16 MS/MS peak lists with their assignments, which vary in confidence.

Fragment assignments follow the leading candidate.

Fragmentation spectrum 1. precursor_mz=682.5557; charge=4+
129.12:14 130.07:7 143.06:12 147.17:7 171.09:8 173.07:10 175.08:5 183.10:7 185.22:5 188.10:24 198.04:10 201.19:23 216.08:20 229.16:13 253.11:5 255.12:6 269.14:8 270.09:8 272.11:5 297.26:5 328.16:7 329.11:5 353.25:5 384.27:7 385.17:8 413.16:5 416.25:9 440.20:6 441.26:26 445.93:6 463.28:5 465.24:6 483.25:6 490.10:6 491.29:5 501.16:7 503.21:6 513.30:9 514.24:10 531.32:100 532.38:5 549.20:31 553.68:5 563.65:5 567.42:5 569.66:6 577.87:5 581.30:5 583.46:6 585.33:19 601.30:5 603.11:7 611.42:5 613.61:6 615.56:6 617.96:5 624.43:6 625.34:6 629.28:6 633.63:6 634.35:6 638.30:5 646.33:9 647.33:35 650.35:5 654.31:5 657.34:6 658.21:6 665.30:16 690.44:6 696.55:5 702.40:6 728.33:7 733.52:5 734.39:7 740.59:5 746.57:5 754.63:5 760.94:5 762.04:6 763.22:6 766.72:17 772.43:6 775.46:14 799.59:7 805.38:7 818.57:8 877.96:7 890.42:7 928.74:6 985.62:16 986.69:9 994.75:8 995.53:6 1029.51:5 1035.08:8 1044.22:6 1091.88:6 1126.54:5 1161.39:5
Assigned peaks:
147.17	y1
416.25	y3
531.32	y4
646.33	y5
775.46	y6
890.42	y7
702.40	y12^2
216.08	b2
129.12	y1-H2O
513.30	y4-H2O
514.24	y4-NH3
629.28	y5-NH3
198.04	b2-H2O
413.16	b4-NH3
188.10	a2
532.38	y4+i
Ranked matches:
- NTVDLVNT[+79.9663]HHLHSSSDDEDDRLK (prob. 55%)
- NTVDLVNTHHLHSSS[+79.9663]DDEDDRLK (prob. 20%)
- NTVDLVNTHHLHSS[+79.9663]SDDEDDRLK (prob. 15%)
- NTVDLVNTHHLHS[+79.9663]SSDDEDDRLK (prob. 5%)
Localization is not certain.

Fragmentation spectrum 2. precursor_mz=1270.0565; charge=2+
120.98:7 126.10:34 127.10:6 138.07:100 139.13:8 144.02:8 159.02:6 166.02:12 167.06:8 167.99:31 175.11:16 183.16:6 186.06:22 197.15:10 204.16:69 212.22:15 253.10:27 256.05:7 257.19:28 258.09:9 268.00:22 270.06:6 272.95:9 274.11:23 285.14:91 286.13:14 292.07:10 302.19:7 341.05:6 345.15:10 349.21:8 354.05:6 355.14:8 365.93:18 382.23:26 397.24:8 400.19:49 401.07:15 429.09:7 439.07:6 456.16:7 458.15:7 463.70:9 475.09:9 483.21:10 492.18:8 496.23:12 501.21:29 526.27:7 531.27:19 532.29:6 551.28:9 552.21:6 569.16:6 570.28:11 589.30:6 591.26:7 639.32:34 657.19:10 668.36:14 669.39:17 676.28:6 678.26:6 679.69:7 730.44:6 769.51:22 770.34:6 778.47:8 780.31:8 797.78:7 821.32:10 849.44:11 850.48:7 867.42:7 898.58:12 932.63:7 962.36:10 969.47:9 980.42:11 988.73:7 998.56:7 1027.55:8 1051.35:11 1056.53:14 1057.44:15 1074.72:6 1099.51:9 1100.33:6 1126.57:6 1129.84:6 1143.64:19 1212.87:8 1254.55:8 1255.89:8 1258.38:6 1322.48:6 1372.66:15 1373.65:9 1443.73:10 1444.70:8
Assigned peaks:
175.11	y1
274.11	y2
345.15	y3
531.27	y4
668.36	y5
769.51	y6
898.58	y7
969.47	y8
1056.53	y9
1143.64	y10
1372.66	y12
1443.73	y13
285.14	b2
400.19	b3
501.21	b4
821.32	b15^2
1126.57	y10-NH3
1254.55	y11-NH3
382.23	b3-H2O
483.21	b4-H2O
570.28	b5-H2O
657.19	b6-H3PO4
867.42	b8-H3PO4
998.56	b9-H3PO4
257.19	a2 or y2-NH3
159.02	Imm-W
401.07	b3+i
532.29	y4+i
770.34	y6+i
1373.65	y12+i
1444.70	y13+i
Ranked matches:
- FHDTSS[+79.9663]PLMATQSSAETHWAVR (prob. 60%)
- FHDTS[+79.9663]SPLMATQSSAETHWAVR (prob. 35%)
Localization is not certain.

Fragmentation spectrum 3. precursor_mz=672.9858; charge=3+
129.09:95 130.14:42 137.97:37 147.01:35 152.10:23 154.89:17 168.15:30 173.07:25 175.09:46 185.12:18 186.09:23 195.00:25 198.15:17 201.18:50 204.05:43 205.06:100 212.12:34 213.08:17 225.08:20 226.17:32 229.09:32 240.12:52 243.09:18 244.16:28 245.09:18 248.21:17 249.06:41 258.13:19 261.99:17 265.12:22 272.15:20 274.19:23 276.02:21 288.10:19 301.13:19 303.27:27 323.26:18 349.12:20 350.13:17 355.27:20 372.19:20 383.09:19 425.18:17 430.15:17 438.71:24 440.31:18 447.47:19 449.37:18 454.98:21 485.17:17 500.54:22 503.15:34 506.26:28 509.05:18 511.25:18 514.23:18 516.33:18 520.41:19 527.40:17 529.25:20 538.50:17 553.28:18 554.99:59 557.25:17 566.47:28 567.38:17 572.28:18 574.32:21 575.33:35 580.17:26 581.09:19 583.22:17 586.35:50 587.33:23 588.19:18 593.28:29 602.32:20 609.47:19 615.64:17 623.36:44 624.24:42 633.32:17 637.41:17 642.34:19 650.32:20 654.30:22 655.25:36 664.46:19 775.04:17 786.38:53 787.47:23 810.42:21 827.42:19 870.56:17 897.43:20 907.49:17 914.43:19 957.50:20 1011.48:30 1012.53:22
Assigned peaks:
175.09	y1
303.27	y3
529.25	y5
586.35	y6
786.38	y8
914.43	y9
1011.48	y10
506.26	y10^2
554.99	y11^2
258.13	b2
355.27	b3
650.32	b5
511.25	y5-H2O
240.12	b2-H2O
810.42	b7-H3PO4
907.49	b8-H3PO4
623.36	b11-H3PO4^2
503.15	b8^2 or b9-H3PO4^2
587.33	y6+i
787.47	y8+i
1012.53	y10+i
Ranked matches:
- KEPS[+79.9663]KEEPPQLSGPEAGR with an M+1 precursor (prob. 99%)
Molecular formula: C82H135N24O33P
Matched intensity: 25%
Residues the ladder does not order: K1-E2, S4-K5, L11-S12, P14-E15, A16-G17

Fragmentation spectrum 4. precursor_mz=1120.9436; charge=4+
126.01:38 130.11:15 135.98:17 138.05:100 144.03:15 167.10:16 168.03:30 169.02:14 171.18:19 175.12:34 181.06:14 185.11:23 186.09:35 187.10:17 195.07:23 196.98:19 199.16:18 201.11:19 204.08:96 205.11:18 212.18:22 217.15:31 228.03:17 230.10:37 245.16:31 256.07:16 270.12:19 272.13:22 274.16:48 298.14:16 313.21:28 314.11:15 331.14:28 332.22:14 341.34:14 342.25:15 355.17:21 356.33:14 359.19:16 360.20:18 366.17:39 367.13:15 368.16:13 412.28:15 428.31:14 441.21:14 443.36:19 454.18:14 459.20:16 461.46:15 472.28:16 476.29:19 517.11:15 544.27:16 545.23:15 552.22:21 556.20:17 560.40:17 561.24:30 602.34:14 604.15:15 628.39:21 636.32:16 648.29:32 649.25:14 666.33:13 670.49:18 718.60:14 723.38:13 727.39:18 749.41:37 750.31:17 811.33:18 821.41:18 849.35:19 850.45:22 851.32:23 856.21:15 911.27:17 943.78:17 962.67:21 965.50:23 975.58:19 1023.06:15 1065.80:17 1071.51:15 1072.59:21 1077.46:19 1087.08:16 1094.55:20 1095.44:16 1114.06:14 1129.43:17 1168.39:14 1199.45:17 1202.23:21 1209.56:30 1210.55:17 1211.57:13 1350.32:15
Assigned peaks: none made
Ranked matches: none found

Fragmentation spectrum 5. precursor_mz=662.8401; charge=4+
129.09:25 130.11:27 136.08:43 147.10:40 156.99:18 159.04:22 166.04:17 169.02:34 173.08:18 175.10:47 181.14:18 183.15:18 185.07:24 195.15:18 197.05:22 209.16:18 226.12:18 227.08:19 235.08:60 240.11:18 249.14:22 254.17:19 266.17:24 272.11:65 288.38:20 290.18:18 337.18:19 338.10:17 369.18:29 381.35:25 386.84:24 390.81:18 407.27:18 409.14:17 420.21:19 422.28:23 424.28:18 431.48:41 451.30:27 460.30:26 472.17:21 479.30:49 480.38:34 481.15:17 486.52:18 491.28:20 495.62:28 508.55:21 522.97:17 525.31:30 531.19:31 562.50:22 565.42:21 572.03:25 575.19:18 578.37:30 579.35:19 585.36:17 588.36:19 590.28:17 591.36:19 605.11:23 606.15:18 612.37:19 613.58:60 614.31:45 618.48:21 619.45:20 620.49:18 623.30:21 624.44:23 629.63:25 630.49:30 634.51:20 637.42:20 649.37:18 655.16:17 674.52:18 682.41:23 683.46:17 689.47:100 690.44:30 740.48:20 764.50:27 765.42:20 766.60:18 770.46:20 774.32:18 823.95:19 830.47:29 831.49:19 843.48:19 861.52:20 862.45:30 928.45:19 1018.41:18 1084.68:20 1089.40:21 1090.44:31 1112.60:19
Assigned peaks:
175.10	y1
272.11	y2
623.30	y5
862.45	y8
422.28	b4
479.30	b5
689.47	b7
1112.60	b12
682.41	b15^2
254.17	y2-H2O
525.31	y5-H3PO4
764.50	y8-H3PO4
861.52	y9-H3PO4
1084.68	a12
690.44	b7+i
Ranked matches:
- RAPPGPLPPAASPGPPAASPPAAPSS[+79.9663]PR (prob. 85%)
- RAPPGPLPPAASPGPPAASPPAAPS[+79.9663]SPR (prob. 15%)
Localization is not certain.
Molecular formula: C115H183N34O36P
Matched intensity: 21%
Residues the ladder does not order: R1-P4, P6-L7, P8-S12, P13-P15, P16-P20, P21-A23, P24-S26

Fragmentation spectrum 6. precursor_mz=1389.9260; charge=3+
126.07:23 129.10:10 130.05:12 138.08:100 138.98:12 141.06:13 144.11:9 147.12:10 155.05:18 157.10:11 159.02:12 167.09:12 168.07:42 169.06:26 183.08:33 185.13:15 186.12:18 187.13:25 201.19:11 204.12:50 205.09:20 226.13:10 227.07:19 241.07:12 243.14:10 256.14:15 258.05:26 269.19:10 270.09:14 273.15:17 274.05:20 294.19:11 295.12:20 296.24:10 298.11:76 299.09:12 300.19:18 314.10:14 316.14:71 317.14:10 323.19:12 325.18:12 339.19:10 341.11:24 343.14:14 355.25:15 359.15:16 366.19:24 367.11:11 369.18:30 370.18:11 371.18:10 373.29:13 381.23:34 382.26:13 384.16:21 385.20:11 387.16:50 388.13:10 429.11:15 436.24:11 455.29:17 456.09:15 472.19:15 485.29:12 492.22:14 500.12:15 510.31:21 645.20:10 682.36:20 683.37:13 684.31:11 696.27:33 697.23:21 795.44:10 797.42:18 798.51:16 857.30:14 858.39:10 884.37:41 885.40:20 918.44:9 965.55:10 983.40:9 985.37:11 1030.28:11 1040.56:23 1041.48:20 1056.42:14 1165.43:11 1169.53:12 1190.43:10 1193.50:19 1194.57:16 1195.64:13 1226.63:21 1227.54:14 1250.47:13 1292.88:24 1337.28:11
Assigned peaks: none made
Ranked matches: unknown

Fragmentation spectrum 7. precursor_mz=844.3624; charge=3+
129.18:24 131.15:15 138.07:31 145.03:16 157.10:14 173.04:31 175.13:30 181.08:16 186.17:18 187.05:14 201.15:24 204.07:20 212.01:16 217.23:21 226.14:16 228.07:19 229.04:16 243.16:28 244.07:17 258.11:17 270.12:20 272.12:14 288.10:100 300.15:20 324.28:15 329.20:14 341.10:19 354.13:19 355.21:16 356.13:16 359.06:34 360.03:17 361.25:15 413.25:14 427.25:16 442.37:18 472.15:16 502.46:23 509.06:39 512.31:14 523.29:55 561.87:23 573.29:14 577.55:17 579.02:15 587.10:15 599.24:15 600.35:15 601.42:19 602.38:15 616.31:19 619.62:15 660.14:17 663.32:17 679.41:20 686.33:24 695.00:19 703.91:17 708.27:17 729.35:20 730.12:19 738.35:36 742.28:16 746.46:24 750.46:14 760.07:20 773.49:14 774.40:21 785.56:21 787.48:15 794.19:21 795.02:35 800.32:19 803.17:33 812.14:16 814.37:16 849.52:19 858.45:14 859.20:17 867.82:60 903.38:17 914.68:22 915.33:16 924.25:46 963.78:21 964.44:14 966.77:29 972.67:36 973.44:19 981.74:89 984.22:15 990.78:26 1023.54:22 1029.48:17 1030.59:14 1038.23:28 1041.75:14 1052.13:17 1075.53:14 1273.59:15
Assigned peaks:
175.13	y1
272.12	y2
329.20	y3
523.29	y5
679.41	y6
509.06	y9^2
703.91	y13^2
787.48	y14^2
972.67	y17^2
173.04	b2
288.10	b3
359.06	b4
472.15	b5
157.10	y1-H2O
738.35	y14-H3PO4^2
803.17	y15-H3PO4^2
981.74	y18-H3PO4^2
270.12	b3-H2O
341.10	b4-H2O
601.42	b12-H3PO4^2
145.03	a2
Ranked matches:
- DGDALDLEES[+79.9663]SSSEHAERPPGPR (prob. 65%)
- DGDALDLEESS[+79.9663]SSEHAERPPGPR (prob. 25%)
- DGDALDLEESSS[+79.9663]SEHAERPPGPR (prob. 5%)
Localization is not certain.

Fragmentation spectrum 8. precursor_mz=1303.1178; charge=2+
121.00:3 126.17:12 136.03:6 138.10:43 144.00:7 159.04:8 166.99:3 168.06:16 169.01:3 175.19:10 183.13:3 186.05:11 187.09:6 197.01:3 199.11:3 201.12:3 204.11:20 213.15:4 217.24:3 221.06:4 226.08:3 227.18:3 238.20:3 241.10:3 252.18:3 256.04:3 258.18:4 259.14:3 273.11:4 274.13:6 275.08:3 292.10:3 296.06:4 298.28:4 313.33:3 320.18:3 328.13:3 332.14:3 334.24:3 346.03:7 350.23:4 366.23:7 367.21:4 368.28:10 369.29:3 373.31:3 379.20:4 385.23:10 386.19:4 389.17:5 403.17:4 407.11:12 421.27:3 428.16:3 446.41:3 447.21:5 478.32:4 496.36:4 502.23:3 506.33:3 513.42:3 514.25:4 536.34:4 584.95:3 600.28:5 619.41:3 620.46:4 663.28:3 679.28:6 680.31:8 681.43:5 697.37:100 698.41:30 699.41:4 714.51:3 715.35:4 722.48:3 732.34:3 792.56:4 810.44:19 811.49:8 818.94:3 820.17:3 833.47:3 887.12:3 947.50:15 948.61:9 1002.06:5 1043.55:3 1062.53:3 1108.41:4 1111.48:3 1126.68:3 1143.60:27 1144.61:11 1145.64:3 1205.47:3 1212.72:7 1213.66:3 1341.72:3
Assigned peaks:
175.19	y1
385.23	y3
513.42	y4
600.28	y5
697.37	y6
810.44	y7
947.50	y8
1143.60	y10
187.09	b2
350.23	b3
407.11	b4
506.33	b5
368.28	y3-NH3
680.31	y6-NH3
1126.68	y10-NH3
1212.72	y11-H3PO4
332.14	b3-H2O
389.17	b4-H2O
1062.53	b10-H2O
159.04	a2
379.20	a4
478.32	a5
136.03	Imm-Y
369.29	y3-NH3+i
698.41	y6+i
811.49	y7+i
948.61	y8+i
1144.61	y10+i
1213.66	y11-H3PO4+i
Ranked matches:
- SVYGVTDETQSQS[+79.9663]PVHIPSQPIR (prob. 65%)
- SVYGVTDETQS[+79.9663]QSPVHIPSQPIR (prob. 25%)
- SVYGVTDET[+79.9663]QSQSPVHIPSQPIR (prob. 5%)
Localization is not certain.

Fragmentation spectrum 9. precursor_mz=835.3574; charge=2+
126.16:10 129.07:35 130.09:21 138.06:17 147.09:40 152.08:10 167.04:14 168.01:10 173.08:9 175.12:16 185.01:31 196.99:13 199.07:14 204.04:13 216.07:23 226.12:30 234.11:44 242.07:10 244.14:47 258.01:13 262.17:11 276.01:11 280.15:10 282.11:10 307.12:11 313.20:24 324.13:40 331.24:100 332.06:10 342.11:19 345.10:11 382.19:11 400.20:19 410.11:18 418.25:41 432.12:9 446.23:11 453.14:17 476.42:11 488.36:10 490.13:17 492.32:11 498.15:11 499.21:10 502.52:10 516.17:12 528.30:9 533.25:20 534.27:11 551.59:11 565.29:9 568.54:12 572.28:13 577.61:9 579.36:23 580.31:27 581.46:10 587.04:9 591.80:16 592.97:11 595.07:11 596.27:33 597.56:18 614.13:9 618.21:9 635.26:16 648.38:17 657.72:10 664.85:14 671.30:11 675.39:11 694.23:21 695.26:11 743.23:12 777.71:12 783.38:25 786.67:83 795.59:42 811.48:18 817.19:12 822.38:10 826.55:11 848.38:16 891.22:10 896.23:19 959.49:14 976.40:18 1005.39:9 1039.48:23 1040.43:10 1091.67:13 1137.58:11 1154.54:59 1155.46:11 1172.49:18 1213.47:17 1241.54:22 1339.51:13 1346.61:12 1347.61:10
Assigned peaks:
147.09	y1
234.11	y2
331.24	y3
418.25	y4
533.25	y5
648.38	y6
848.38	y8
976.40	y9
1346.61	y13
324.13	b2
579.36	b5
694.23	b6
822.38	b7
1339.51	b12
313.20	y3-H2O
400.20	y4-H2O
226.12	b2-H3PO4
307.12	b2-NH3
490.13	b4-H2O
596.27	b6-H3PO4
1005.39	b9-NH3
1039.48	b10-H3PO4
1154.54	b11-H3PO4
1241.54	b12-H3PO4
129.07	a1
786.67	prec-H3PO4^2
826.55	prec-H2O^2
695.26	b6+i
1040.43	b10-H3PO4+i
1155.46	b11-H3PO4+i
1347.61	y13+i
Ranked matches:
- RS[+79.9663]PSADQSLDDSPSK (prob. 98%)
Molecular formula: C63H105N20O31P
Matched intensity: 46%
Residues the ladder does not order: R1-S2, P3-A5, S8-L9

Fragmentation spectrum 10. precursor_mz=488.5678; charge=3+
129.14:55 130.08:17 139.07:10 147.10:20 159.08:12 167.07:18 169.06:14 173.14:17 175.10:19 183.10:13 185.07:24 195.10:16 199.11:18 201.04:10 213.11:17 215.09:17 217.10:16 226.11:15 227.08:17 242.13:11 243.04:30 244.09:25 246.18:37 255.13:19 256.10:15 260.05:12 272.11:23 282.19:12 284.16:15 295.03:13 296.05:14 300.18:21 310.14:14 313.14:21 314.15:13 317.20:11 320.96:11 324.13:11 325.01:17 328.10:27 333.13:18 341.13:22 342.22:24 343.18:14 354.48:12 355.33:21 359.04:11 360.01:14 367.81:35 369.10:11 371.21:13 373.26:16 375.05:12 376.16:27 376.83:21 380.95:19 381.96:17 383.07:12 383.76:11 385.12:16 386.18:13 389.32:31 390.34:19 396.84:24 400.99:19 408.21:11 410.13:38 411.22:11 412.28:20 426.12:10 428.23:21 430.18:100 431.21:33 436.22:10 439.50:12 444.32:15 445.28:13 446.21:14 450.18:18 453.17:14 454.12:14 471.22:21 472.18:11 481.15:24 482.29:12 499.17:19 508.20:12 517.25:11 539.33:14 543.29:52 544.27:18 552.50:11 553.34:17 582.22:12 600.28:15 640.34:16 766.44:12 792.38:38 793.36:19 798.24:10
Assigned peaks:
175.10	y1
272.11	y2
373.26	y3
430.18	y4
543.29	y5
640.34	y6
341.13	b3
428.23	b4
255.13	y2-NH3
226.11	b2-H2O
227.08	b2-NH3
324.13	b3-NH3
410.13	b4-H2O
313.14	a3
411.22	b4-H2O+i
431.21	y4+i
544.27	y5+i
Ranked matches:
- KDPSQTS[+79.9663]PLGTPR (prob. 60%)
- KDPSQT[+79.9663]SPLGTPR (prob. 35%)
Localization is not certain.

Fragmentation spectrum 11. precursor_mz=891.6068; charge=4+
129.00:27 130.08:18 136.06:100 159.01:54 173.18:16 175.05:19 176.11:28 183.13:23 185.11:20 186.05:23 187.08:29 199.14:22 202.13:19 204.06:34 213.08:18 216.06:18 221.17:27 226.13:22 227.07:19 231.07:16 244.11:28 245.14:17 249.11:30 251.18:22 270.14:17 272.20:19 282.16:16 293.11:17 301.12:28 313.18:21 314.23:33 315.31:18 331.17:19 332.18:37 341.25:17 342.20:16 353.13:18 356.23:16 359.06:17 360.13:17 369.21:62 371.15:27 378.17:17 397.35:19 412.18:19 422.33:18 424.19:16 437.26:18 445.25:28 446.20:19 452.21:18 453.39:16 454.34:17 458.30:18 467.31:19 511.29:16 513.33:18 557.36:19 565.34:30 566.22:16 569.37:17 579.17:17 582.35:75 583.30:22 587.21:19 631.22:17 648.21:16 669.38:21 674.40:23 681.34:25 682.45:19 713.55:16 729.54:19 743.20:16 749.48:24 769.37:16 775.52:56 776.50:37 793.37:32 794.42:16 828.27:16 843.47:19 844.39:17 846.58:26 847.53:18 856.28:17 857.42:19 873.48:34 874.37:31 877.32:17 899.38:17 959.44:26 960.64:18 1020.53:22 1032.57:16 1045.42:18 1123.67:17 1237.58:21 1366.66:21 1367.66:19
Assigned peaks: none made
Ranked matches: no reliable match

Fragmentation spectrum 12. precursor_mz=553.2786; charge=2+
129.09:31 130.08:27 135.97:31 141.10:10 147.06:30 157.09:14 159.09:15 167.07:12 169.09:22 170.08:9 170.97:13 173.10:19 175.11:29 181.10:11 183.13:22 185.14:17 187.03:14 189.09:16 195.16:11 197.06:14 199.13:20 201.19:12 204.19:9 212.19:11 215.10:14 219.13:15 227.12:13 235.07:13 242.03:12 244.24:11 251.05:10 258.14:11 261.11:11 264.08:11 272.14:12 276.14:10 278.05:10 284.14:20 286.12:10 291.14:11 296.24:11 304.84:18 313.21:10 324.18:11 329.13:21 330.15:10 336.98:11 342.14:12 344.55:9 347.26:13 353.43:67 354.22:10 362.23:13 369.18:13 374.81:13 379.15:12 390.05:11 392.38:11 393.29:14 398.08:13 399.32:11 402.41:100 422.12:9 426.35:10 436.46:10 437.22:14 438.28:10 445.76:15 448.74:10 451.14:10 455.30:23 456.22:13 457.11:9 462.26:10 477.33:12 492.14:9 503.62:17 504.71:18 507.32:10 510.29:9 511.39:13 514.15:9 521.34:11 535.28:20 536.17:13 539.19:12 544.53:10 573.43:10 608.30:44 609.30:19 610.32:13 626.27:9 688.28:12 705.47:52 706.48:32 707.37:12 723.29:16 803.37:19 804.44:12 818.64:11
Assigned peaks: none made
Ranked matches: no peptide assigned

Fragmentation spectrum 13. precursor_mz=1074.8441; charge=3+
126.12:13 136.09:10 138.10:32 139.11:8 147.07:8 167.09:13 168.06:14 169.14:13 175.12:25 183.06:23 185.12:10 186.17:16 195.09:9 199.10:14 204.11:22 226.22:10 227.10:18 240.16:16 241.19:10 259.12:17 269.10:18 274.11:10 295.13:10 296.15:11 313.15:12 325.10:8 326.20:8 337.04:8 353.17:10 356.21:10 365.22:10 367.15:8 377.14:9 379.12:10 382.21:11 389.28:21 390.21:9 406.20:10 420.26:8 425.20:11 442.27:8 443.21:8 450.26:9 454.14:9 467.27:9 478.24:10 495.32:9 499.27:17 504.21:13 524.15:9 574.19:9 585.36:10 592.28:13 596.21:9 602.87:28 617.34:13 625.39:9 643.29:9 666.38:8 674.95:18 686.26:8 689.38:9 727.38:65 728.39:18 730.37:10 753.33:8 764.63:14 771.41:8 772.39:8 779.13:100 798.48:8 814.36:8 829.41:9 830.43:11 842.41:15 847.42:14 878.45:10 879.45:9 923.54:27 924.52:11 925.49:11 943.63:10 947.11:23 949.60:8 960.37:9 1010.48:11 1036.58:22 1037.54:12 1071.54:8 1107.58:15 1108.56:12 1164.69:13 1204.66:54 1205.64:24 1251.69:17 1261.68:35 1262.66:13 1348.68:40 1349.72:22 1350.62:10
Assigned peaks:
175.12	y1
389.28	y3
504.21	y4
617.34	y5
878.45	y7
949.60	y8
1036.58	y9
1164.69	y10
1251.69	y11
1348.68	y12
829.41	y15^2
269.10	b2
356.21	b3
443.21	b4
643.29	b6
771.41	b7
842.41	b8
1071.54	b10
259.12	y2-NH3
425.20	b4-H2O
753.33	b7-H2O
814.36	a8
1037.54	y9+i
1349.72	y12+i
Ranked matches:
- MHSSVTQATQTS[+79.9663]PEVPLPSQSANFLDITR (prob. 80%)
- MHSSVTQATQT[+79.9663]SPEVPLPSQSANFLDITR (prob. 20%)
Localization is not certain.

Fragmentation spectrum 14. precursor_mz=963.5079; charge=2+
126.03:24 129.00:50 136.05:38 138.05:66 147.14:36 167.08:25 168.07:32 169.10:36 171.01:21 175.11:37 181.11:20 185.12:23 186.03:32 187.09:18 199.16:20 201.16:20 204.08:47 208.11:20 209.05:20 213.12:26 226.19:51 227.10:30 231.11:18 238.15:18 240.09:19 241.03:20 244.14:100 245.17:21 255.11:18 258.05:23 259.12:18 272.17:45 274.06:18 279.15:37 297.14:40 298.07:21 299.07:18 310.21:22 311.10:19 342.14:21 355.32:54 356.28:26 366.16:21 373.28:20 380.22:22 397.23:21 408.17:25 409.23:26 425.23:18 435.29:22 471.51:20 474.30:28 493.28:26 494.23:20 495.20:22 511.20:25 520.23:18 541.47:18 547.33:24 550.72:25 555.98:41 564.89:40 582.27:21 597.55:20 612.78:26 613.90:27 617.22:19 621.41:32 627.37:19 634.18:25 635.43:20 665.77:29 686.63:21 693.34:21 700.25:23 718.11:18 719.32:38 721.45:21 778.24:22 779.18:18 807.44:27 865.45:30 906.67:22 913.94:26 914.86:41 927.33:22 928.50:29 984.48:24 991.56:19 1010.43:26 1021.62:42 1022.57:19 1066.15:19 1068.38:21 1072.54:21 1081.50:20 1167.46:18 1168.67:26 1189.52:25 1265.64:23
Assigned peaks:
147.14	y1
244.14	y2
373.28	y3
474.30	y4
1021.62	y9
226.19	b2
297.14	b3
425.23	b4
719.32	b6
208.11	b2-H2O
279.15	b3-H2O
408.17	b4-NH3
621.41	b6-H3PO4
807.44	b8-H3PO4
984.48	b9-H2O
991.56	b10-H3PO4
1072.54	b10-NH3
564.89	b11-H3PO4^2
397.23	a4
914.86	prec-H3PO4^2
1022.57	y9+i
Ranked matches:
- KPAQT[+79.9663]LVSPSHLLTEPK (prob. 60%)
- KPAQTLVS[+79.9663]PSHLLTEPK (prob. 40%)
Localization is not certain.

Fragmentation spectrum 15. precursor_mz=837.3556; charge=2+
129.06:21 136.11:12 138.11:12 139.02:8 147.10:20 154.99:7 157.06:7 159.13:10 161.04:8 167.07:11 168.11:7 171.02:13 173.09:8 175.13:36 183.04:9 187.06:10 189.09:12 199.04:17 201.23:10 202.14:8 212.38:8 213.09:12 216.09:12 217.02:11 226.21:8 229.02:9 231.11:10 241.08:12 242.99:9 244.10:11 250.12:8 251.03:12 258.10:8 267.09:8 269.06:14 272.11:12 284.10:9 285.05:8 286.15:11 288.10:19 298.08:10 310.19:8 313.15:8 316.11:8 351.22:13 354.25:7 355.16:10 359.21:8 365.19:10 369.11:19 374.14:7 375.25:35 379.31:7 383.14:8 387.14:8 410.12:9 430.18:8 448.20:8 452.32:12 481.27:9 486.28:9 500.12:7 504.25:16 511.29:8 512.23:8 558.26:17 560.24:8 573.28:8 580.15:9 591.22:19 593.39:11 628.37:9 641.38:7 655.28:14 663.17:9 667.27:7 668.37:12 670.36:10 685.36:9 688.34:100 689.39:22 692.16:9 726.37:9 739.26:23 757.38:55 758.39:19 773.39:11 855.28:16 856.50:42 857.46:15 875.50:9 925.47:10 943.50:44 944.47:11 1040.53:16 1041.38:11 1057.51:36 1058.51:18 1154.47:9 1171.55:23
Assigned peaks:
175.13	y1
288.10	y2
375.25	y3
504.25	y4
591.22	y5
688.34	y6
855.28	y7
217.02	b2
157.06	y1-H2O
486.28	y4-H2O
573.28	y5-H2O
670.36	y6-H2O
757.38	y7-H3PO4
379.31	y7-H3PO4^2
856.50	y8-H3PO4
943.50	y9-H3PO4
1057.51	y10-H3PO4
1171.55	y11-H3PO4
199.04	b2-H2O
286.15	b3-H2O
387.14	b4-H2O
189.09	a2
689.39	y6+i
758.39	y7-H3PO4+i
857.46	y8-H3PO4+i
944.47	y9-H3PO4+i
1058.51	y10-H3PO4+i
Ranked matches:
- ESSTNNSVS[+79.9663]PSESLR (prob. 99%)
Molecular formula: C62H105N20O32P
Matched intensity: 45%
Residues the ladder does not order: E1-S2, S3-V8

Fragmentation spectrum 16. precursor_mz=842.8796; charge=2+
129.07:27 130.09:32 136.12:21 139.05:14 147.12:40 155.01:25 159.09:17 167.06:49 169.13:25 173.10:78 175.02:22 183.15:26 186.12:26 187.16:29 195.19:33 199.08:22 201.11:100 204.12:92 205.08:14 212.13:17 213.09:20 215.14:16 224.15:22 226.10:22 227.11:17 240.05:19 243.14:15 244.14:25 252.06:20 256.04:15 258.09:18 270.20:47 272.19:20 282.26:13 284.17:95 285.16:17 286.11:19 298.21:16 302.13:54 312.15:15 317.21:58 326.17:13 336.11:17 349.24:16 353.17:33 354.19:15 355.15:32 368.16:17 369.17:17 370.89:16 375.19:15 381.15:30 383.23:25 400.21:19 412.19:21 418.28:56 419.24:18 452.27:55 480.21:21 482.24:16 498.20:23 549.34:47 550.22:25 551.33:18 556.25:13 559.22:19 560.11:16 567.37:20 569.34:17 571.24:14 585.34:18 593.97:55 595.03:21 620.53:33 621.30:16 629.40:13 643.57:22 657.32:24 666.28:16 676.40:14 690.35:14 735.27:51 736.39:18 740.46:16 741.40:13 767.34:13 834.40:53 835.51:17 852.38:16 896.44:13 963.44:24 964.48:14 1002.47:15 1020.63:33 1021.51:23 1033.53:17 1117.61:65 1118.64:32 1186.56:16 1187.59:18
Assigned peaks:
147.12	y1
204.12	y2
317.21	y3
418.28	y4
549.34	y5
620.53	y6
735.27	y7
834.40	y8
963.44	y9
482.24	y9^2
1020.63	y10
1117.61	y11
201.11	b2
302.13	b3
129.07	y1-H2O
186.12	y2-H2O
187.16	y2-NH3
1002.47	y10-H2O
1186.56	y12-H3PO4
593.97	y12-H3PO4^2
183.15	b2-H2O
284.17	b3-H2O
383.23	b4-H2O
567.37	b6-H3PO4
852.38	b9-H3PO4
173.10	a2
419.24	y4+i
736.39	y7+i
835.51	y8+i
964.48	y9+i
1021.51	y10+i
1118.64	y11+i
Ranked matches:
- AETVS[+79.9663]PGEVDAMTLGK (prob. 99%)
Molecular formula: C67H114N17O29PS
Matched intensity: 48%
Residues the ladder does not order: A1-E2, V4-S5

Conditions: Taxonomy: Mus musculus. Instrument of acquisition: Orbitrap Fusion Lumos. Fragment tolerance: 0.5 m/z.